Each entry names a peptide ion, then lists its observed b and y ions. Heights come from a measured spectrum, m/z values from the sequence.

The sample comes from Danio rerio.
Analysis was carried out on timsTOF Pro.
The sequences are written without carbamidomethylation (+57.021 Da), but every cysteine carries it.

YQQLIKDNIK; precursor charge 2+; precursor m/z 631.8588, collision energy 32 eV
'260.1969','237' y2;'292.1292','243' b2;'374.2398','378' y3;'420.1878','864' b3;'489.2667','362' y4;'533.2719','282' b4;'617.3617','1000' y5;'646.3559','175' b5;'730.4457','362' y6;'843.5298','604' y7;
'889.4778','350' b7;'971.5884','390' y8;'1003.5208','401' b8;'1099.6470','113' y9;'1116.6047','51' b9

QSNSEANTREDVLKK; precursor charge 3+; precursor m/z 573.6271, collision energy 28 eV
'216.0979','127' b2;'388.2918','468' y3;'487.3603','329' y4;'494.7929','646' y8²⁺;'551.8144','291' y9²⁺;'587.3329','658' y10²⁺;'651.8542','595' y11²⁺;'666.2947','785' b12²⁺;'695.3702','1000' y12²⁺;'752.3917','418' y13²⁺;
'795.9077','595' y14²⁺

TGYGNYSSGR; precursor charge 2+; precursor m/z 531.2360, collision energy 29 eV
'232.1404','59' y2;'319.1725','248' y3;'322.1397','108' b3;'379.1612','101' b4;'406.2045','993' y4;'493.2041','94' b5;'569.2678','410' y5;'656.2675','94' b6;'683.3107','585' y6;'740.3322','1000' y7;
'830.3315','70' b8;'887.3530','77' b9;'903.3955','28' y8;'960.4170','173' y9

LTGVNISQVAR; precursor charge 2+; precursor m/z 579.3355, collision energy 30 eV
'215.1390','250' b2;'246.1561','120' y2;'272.1605','333' b3;'345.2245','389' y3;'371.2289','222' b4;'473.2831','491' y4;'485.2718','806' b5;'560.3151','1000' y5;'598.3559','472' b6;'673.3992','472' y6;
'685.3879','213' b7;'787.4421','741' y7;'813.4465','204' b8;'886.5105','509' y8;'912.5149','222' b9;'943.5320','287' y9;'983.5520','287' b10;'1044.5796','389' y10

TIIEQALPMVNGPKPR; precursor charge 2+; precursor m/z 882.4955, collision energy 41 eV
'215.1390','98' b2;'272.1717','48' y2;'328.2231','103' b3;'400.2667','43' y3;'457.2657','128' b4;'497.3195','10' y4;'554.3409','68' y5;'585.3243','54' b5;'656.3614','339' b6;'668.3839','115' y6;
'767.4523','42' y7;'769.4454','66' b7;'866.4982','24' b8;'898.4927','35' y8;'995.5455','1000' y9;'997.5387','27' b9;'1096.6071','9' b10;'1108.6295','23' y10;'1179.6666','133' y11;'1267.6715','10' b12;
'1307.7252','9' y12;'1436.7678','12' y13;'1492.8192','5' b14;'1549.8519','12' y14

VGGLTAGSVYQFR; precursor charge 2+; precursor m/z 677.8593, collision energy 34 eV
'214.1186','388' b3;'322.1874','129' y2;'327.2027','208' b4;'428.2504','421' b5;'450.2459','371' y3;'499.2875','270' b6;'556.3090','225' b7;'613.3093','416' y4;'643.3409','292' b8;'712.3777','320' y5;
'742.4094','214' b9;'799.4097','466' y6;'856.4312','1000' y7;'927.4683','904' y8;'1028.5160','652' y9;'1141.6000','56' y10;'1180.5997','129' b12;'1198.6215','51' y11;'1255.6429','174' y12

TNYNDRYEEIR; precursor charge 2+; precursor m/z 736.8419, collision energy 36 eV
'288.2030','1000' y2;'379.1612','783' b3;'417.2456','833' y3;'546.2882','483' y4;'608.2311','450' b5;'709.3515','600' y5;'764.3322','200' b6;'865.4526','467' y6;'1056.4381','367' b8;'1185.4807','617' b9